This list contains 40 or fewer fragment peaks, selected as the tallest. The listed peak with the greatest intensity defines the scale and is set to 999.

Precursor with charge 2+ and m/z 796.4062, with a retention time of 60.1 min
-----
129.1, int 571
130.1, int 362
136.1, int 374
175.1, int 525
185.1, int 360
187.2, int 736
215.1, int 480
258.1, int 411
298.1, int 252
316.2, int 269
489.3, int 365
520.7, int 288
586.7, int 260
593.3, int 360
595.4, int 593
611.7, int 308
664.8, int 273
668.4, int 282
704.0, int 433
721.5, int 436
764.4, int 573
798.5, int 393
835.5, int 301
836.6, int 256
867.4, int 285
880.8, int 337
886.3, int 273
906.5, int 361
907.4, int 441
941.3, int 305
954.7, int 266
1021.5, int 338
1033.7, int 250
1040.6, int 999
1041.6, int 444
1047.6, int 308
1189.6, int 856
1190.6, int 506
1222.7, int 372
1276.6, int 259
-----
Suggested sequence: TLTSPADAAGFLQGSR, near certain, 99%
Modifications: none
Chemical formula: C68H110N20O24
Calculated monoisotopic mass: 1590.8002 Da
Share of listed intensity explained: 41%
Protein match: Serine/threonine-protein kinase ULK1 (Ulk1, O70405)
Precursor neutral mass: 1590.798 Da
Residues the ladder does not order: T1-L2, P5-A6, G10-S15
Fragment ions: y1 = 175.1, a2 = 187.2, b2 = 215.1, b3-H2O = 298.1, b3 = 316.2, y12 2+ = 595.4, b7-H2O = 668.4, y7 = 764.4, y8 = 835.5, b10-H2O = 867.4, y9 = 906.5, y10 = 1021.5, y12 = 1189.6, y12 iso1 = 1190.6, y13 = 1276.6

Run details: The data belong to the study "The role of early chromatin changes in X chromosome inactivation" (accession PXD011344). The sample was obtained from Mus musculus. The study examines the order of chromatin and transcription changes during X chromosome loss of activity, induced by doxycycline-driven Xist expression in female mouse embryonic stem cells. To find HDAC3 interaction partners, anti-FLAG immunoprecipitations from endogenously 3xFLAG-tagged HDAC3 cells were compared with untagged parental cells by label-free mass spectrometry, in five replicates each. Conditions of this sample: strain: TX1072 female embryonic stem cell line or derived clone; material: embryonic stem cell nuclear extract; extract: anti-FLAG immunoprecipitation, on-bead digest. The sample was digested using trypsin. Acquisition: HCD on Orbitrap Fusion. Fragments were measured at unit resolution, so match them within 0.5 m/z.